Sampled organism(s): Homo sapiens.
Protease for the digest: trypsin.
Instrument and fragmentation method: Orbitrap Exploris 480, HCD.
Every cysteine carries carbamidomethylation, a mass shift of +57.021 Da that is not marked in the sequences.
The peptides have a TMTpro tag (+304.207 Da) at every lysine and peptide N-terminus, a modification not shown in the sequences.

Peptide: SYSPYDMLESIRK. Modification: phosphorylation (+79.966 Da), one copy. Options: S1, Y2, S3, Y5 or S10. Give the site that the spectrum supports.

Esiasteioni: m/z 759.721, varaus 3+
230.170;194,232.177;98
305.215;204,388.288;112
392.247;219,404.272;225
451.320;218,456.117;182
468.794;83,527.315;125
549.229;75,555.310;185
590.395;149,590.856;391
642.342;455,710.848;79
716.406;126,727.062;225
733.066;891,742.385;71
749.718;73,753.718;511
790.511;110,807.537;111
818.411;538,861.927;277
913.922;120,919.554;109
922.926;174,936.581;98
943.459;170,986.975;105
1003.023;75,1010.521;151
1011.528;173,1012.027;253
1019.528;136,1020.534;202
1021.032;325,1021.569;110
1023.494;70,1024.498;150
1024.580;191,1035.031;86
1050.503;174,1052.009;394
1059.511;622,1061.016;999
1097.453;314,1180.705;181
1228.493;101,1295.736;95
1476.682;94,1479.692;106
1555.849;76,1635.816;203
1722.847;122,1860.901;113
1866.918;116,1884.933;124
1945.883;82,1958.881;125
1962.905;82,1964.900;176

b3+ at 642.342, y10++ at 818.411 and y10+ at 1635.816 will fit Y5 but will not fit S3. b3+ at 642.342, y10++ at 818.411 and y11++ at 861.927 can be explained by Y5 but not by Y2. The modification must be on Y5, not on S1, to fit b3+ at 642.342, y10++ at 818.411 and y11++ at 861.927. The residue carrying it is Y5: SYSPY(ph)DMLESIRK.

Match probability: 0.99
Annotation:
- 305.215: cleaved tag
- 392.247: b1+
- 404.272: y4++
- 451.320: y1+
- 456.117: int(PY(ph)D)
- 468.794: y5++
- 527.315: a2+
- 555.310: b2+
- 590.395: y2-NH3+
- 590.856: y7++
- 642.342: b3+
- 727.062: prec-H3PO4+++
- 753.718: prec-H2O+++
- 790.511: y4-NH3+
- 807.537: y4+
- 818.411: y10++
- 861.927: y11++
- 913.922: b12++
- 919.554: y5-NH3+
- 936.581: y5+
- 943.459: y12++
- 1097.453: b6+
- 1180.705: y7+
- 1228.493: b7+
- 1295.736: y8+
- 1635.816: y10+
- 1722.847: y11+